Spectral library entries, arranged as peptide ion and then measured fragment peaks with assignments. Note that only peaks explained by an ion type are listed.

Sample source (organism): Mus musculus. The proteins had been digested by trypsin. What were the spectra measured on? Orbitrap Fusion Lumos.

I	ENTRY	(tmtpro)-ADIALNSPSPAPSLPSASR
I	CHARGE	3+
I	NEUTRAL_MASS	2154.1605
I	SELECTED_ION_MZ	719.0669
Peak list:
(141.103 186) = int PA-CO;(167.082 138) = int SP-H2O;(169.098 209) = int PA;(175.120 244) = y_1;
(185.093 292) = int SP;(228.136 102) = int LN;(256.131 100) = int SPA;(376.252 165) = b_1;
(491.283 377) = b_2;(517.277 495) = y_5;(604.363 525) = b_3;(675.400 1000) = b_4;
(788.485 231) = b_5;(814.442 574) = y_8;(902.520 112) = b_6;(982.542 373) = y_10;
(1166.628 283) = y_12
Estimated probability: 99%

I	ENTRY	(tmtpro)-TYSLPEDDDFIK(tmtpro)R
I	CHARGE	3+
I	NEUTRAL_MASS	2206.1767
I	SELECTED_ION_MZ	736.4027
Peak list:
(112.088 187) = R-NH3 immonium;(120.081 359) = F immonium;(136.076 644) = Y immonium;(175.120 937) = y_1;
(305.216 704) = intact tag;(406.266 301) = b_1;(434.292 541) = y_4^2;(549.315 378) = y_6^2;
(590.397 190) = y_2-NH3;(638.346 197) = b_3-H2O;(656.359 1000) = b_3;(719.883 273) = y_9^2;
(751.431 241) = b_4-H2O;(769.446 396) = b_4;(867.584 370) = y_4;(982.614 246) = y_5;
(1438.743 849) = y_9
Estimated probability: 99%